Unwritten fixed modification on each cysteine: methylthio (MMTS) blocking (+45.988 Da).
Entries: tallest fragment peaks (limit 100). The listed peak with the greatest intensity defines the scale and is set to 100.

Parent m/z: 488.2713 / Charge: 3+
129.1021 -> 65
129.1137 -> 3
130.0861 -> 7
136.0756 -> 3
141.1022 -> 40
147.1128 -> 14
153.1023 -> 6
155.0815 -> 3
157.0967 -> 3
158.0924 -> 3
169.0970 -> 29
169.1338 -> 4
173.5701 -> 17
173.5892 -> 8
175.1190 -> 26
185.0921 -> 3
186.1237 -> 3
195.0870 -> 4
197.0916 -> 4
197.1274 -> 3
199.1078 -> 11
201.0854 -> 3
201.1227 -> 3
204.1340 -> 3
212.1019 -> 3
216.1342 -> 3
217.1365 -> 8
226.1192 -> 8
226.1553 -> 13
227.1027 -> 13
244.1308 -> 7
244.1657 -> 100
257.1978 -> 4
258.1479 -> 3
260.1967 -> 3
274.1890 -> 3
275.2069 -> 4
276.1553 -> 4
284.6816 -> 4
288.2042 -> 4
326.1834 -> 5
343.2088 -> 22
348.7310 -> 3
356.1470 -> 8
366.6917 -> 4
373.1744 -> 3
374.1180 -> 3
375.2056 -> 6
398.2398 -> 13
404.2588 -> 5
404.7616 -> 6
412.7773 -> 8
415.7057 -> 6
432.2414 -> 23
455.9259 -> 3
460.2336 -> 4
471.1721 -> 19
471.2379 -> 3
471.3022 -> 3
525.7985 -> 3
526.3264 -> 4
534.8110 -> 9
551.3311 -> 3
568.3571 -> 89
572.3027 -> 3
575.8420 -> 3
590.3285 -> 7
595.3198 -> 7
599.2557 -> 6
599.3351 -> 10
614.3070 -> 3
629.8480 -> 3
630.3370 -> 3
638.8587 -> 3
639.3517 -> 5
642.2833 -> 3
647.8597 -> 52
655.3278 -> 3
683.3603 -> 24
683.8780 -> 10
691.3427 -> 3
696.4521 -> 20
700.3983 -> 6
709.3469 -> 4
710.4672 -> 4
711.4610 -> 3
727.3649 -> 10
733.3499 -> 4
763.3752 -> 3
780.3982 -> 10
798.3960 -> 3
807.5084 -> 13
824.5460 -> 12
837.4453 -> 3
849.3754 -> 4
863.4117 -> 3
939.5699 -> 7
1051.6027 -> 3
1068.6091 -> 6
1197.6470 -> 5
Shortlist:
  PAPEEDKKPKPAR, probability 0.99
Modified residues: none | Calculated monoisotopic mass: 1461.7940 Da | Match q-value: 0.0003 | Protein: Hypoxia up-regulated protein 1 (Hyou1, Q9JKR6) | Protein positions: 679-691 | Species: Mus musculus | Measured neutral mass: 1461.792 Da
Peak annotations: 129.1137 is immonium R; 141.1022 is a2; 158.0924 is y1-NH3; 169.0970 is b2; 175.1190 is y1; 199.1078 is internal-PE-CO; 216.1342 is internal-DK-CO; 226.1553 is internal-KP; 227.1027 is internal-PE; 244.1308 is internal-DK; 257.1978 is internal-KK; 284.6816 is y5^2+; 326.1834 is y3-NH3; 343.2088 is y3; 348.7310 is y6^2+; 356.1470 is internal-PEE; 373.1744 is internal-EDK; 374.1180 is internal-EED; 404.2588 is y7-NH3^2+; 412.7773 is y7^2+; 432.2414 is y11^3+; 471.1721 is internal-PEED; 471.3022 is y4; 534.8110 is y9^2+; 551.3311 is y5-NH3; 568.3571 is y5; 590.3285 is y10-H2O^2+; 599.3351 is y10^2+; 638.8587 is y11-H2O^2+; 639.3517 is y11-NH3^2+; 647.8597 is y11^2+; 696.4521 is y6; 727.3649 is internal-PEEDKK; 824.5460 is y7; 939.5699 is y8; 1068.6091 is y9

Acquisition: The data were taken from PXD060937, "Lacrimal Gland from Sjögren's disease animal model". Sample from Mus musculus. Sample conditions: material: lacrimal gland; strain: NOR/LtJ (NOD-derived); health: Sjögren's disease model (dry eye); time: 38 weeks of age; extract: urea lysate, S-Trap tryptic digest. The peptides come from proteins digested with trypsin. Mass spectrometer: Orbitrap Fusion ETD. Fragmentation method: HCD.